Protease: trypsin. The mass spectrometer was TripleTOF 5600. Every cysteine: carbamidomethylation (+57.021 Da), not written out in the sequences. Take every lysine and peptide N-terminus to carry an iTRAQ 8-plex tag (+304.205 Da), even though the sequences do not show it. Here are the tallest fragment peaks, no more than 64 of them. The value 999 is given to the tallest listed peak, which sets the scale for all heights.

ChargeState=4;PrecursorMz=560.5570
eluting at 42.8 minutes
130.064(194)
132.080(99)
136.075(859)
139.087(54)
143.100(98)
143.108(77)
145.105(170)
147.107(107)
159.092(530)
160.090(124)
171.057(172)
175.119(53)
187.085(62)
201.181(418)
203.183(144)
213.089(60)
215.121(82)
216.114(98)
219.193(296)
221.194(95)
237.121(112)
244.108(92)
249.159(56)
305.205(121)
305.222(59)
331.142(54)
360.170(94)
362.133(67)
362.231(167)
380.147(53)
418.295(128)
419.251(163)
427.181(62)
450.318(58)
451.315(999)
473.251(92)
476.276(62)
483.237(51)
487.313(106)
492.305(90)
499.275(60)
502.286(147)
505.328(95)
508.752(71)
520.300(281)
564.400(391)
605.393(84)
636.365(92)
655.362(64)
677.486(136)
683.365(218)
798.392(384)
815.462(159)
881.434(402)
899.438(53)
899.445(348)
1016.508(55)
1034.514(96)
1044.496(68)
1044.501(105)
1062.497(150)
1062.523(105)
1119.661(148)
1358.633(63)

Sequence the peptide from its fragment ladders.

The precursor at m/z 560.5570, charge 4+, has a neutral mass of 2238.199 Da.

For the y series, read from the C-terminus and start from water plus a proton (19.018):
y1 451.315: +432.297 = K(+304.21)
y2 564.400: +113.085 = L/I
y3 677.486: +113.086 = L/I
Last y -> MH+ (whole peptide): 1561.72 = an unresolved gap

Start at 1.007 (a proton) and follow the b series from the N-terminus:
b1 362.231: +361.224 = G with the terminal +304.21
b2 419.251: +57.020 = G
b3 520.300: +101.049 = T
b4 683.365: +163.065 = Y
b5 798.392: +115.027 = D
b6 899.438: +101.046 = T
b7 1062.497: +163.059 = Y

Between the cleavages of b 1062.497 and y 677.486, by the precursor mass: 500.23 = an unresolved gap

So far the sequence reads GGTYDTY(500.23 Da)LLK, with masses in place of the unread parts. L = Leu or Ile.

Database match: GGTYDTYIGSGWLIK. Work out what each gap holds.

500.23: IGSGW, 500.238 by calculation
The whole peptide comes to 2238.215 Da, against 2238.199 measured.

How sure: confident
Assignments: Imm-Y (136.075); Imm-W (159.092); int(GW-CO) (216.114); int(GW) (244.108); b1 (362.231); b2 (419.251); y1 (451.315); a3 (492.305); b3-H2O (502.286); b3 (520.300); y2 (564.400); y3 (677.486); b4 (683.365); b5 (798.392); b6-H2O (881.434); b6 (899.438); b7-H2O (1044.496); b7 (1062.497); b11-H2O (1358.633)